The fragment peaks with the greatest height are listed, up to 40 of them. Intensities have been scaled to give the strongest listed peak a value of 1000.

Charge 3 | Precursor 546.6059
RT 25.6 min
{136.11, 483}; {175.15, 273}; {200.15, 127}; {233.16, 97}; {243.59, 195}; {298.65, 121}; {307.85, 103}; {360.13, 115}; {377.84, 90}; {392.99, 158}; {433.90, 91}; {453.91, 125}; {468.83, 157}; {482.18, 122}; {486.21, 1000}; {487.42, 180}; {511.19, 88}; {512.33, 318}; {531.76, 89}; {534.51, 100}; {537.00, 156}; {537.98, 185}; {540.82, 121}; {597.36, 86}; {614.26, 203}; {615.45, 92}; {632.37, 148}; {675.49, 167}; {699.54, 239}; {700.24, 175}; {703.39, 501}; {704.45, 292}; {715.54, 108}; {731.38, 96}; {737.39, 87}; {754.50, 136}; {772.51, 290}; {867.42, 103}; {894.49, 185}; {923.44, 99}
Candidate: RPAGYSAYGTQPVDR
Certainty: 99%
Precursor error: +0.1 ppm
Bonds covered: 7 of 14
Protein: Uncharacterized protein (TK0001_3429, A0A2N9ARR3)
Neutral mass: 1636.796 Da
Interpreted peaks: 136.11: Y immonium; 175.15: y1; 307.85: y5(2+) or b6-H2O(2+); 433.90: b8(2+); 486.21: y4; 512.33: b10(2+); 540.82: p-H2O(3+); 597.36: y5-NH3; 614.26: y5; 615.45: y5 M+1; 632.37: b6; 703.39: b7; 704.45: b7 M+1; 715.54: y6; 772.51: y7; 923.44: b9

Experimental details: Sample origin: Methylorubrum extorquens PA1. The study examines how rare-earth elements such as La3+ regulate methanol dehydrogenases and other proteins in the phyllosphere bacterium Methylobacterium extorquens PA1. Proteomes of bacteria recovered from Arabidopsis thaliana leaves (in planta) were compared with those of bacteria grown on plates, and La3+-regulated proteins were identified in defined media. Protease used: trypsin. Setup: Orbitrap Fusion, HCD. The fragment scans are low resolution (about ±0.5 m/z).